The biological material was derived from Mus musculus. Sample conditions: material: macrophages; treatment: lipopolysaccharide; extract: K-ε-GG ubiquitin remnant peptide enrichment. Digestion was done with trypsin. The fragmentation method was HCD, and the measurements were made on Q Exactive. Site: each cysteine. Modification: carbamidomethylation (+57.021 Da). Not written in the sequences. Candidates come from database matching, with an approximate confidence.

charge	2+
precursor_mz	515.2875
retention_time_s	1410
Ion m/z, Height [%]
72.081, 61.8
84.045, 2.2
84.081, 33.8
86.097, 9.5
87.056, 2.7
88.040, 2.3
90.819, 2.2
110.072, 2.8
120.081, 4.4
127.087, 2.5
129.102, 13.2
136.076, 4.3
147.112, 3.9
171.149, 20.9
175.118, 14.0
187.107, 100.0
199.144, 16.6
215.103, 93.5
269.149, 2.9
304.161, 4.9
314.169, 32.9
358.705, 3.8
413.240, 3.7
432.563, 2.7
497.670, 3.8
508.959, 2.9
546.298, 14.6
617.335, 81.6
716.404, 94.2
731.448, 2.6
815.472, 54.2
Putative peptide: DVVVAK(gg)ER (confident, 99%)
Precursor mass error: -1.0 ppm | Bonds covered: 6 of 7 | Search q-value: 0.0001 | Measured neutral mass: 1028.560 Da | Stretches of unproven order: D1-V2
Matched peaks: imm V (72.081) | imm E-H2O (84.045) | a1 (88.040) | int VV-CO (171.149) | y1 (175.118) | a2 (187.107) | int VV (199.144) | b2 (215.103) | y2 (304.161) | b3 (314.169) | y5++ (358.705) | b4 (413.240) | y3 (546.298) | y4 (617.335) | y5 (716.404) | y6 (815.472)